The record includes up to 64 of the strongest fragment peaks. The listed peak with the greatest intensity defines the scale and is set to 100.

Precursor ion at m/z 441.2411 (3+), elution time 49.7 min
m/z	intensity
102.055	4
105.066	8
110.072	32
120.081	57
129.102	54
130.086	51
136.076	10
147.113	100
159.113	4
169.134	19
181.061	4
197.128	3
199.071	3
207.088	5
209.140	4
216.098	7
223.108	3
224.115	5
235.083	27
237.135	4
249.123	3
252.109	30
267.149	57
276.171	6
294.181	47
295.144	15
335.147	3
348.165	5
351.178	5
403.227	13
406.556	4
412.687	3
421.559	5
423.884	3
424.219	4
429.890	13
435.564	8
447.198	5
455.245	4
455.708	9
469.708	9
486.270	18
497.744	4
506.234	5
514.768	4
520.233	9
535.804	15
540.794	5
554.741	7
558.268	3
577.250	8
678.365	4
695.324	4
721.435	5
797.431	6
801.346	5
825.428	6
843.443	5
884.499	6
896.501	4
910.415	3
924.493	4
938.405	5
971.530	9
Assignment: NHVSYGRLTFK, 99%
Chemical formula: C60H92N18O16
Monoisotopic mass: 1320.6939 Da
Precursor error: +5.7 ppm
Bond coverage: 7 of 10
Source protein: Glutamate dehydrogenase 1, mitochondrial (Glud1, P26443)
Location: 447-457
Precursor neutral mass: 1320.701 Da
Ions assigned: y(1) at 147.113 | immonium F at 120.081 | y(1)-H2O at 129.102 | y(1)-NH3 at 130.086 | y(2) at 294.181 | immonium H at 110.072 | b(2) at 252.109 | b(2)-NH3 at 235.083 | y(8)++ at 486.270 | y(9)++ at 535.804 | y(10)+++ at 403.227 | immonium Y at 136.076 | y(8) at 971.530 | parent-NH3+++ at 435.564 | y(7) at 884.499 | y(2)-H2O at 276.171 | b(3) at 351.178 | a(2) at 224.115 | y(6) at 721.435 | internal HV-CO at 209.140 | internal HV at 237.135 | b(9)++ at 514.768 | internal TF at 249.123

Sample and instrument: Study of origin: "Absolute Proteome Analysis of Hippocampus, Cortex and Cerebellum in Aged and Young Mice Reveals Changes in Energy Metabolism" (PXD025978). The sample analysed here came from Mus musculus. Sample conditions: strain: C57BL/10J; extract: SDS lysate, MED FASP LysC and trypsin digest. Peptides were produced with trypsin as the protease. The instrument in this experiment was Q Exactive HF; ions were fragmented by HCD.